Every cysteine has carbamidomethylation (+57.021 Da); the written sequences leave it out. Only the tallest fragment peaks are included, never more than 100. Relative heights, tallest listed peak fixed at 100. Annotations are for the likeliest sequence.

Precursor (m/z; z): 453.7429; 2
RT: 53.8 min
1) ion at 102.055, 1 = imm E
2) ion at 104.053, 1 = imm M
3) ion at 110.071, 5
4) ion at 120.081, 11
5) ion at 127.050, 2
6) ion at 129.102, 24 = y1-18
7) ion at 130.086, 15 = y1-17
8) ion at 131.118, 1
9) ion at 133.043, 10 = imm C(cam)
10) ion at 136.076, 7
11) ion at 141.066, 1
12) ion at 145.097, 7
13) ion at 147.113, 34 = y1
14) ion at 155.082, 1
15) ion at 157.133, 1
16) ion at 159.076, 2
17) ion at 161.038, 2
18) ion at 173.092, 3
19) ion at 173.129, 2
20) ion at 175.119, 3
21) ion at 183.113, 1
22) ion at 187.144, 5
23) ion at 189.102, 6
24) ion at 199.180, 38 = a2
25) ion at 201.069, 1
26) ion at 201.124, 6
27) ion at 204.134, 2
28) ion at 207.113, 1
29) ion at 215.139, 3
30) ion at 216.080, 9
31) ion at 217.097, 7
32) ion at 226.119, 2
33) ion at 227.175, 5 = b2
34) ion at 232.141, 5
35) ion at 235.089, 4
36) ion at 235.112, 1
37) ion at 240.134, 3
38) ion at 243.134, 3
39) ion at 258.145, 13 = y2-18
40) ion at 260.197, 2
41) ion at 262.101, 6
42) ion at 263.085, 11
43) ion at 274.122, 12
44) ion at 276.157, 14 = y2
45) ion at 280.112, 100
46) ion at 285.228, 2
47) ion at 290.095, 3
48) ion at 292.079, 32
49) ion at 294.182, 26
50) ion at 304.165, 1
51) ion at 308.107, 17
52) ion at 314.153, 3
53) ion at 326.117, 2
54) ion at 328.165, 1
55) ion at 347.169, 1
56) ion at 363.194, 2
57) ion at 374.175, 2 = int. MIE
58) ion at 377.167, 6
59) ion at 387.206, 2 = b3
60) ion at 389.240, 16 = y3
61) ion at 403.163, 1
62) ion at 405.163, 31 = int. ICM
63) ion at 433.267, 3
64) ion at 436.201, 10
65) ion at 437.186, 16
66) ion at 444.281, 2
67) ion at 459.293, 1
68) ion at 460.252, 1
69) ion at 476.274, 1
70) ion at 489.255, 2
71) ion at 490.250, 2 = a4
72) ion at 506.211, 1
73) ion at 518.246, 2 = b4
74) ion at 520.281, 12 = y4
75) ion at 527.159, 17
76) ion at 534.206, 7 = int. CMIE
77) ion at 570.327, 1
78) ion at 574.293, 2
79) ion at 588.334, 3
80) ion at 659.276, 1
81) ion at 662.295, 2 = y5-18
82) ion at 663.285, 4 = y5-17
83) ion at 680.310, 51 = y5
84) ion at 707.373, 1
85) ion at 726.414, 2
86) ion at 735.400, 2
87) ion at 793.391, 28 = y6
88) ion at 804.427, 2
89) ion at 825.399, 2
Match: IICMIEK
Est. probability: 99%
Elemental formula: C39H71N9O11S2; Monoisotopic mass: 905.4714 Da; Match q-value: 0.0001; Protein match: DM10 domain-containing protein (g.26667, A0A1B6FBE1); Position in protein: 262-268

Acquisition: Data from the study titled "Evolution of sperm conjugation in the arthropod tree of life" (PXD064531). The sample: organism: Cuerna striata; material: spermatostyles (pooled from several males); extract: SDS-PAGE gel slice, in-gel tryptic digest; fraction: gel slice 3. The proteins were cleaved with trypsin. For these measurements the instrument was Orbitrap Fusion Lumos.